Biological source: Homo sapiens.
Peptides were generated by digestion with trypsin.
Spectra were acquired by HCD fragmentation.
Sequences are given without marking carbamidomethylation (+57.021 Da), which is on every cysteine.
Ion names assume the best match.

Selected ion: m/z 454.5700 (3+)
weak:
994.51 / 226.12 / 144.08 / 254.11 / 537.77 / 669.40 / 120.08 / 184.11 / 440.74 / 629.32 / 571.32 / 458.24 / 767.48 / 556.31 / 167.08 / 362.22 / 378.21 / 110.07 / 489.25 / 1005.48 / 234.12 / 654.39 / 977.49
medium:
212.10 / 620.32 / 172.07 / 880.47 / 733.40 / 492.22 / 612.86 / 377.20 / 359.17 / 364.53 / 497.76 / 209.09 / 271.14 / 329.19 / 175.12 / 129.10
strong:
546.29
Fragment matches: 120.08 is imm F, 144.08 is a2, 172.07 is b2, 175.12 is y1, 184.11 is int(PN-CO), 212.10 is int(PN), 254.11 is b3-NH3, 271.14 is b3, 359.17 is int(PNF), 364.53 is y9+++, 377.20 is y3, 440.74 is y7++, 489.25 is y8-NH3++, 492.22 is y4, 497.76 is y8++, 537.77 is y9-NH3++, 546.29 is y9++, 620.32 is y5, 733.40 is y6, 880.47 is y7, 977.49 is y8-NH3, 994.51 is y8
What it could be:
  NGVPNFLKDMAR | almost certain
Elemental formula: C59H96N18O17S; Calculated monoisotopic mass: 1360.6922 Da; Mass error: -2.9 ppm; Source protein: Phosphatidylcholine transfer protein (PCTP, Q9UKL6); Protein's organism: Homo sapiens; Measured neutral mass: 1360.688 Da; Order not fixed by the main ion series: N1-G2, M10-A11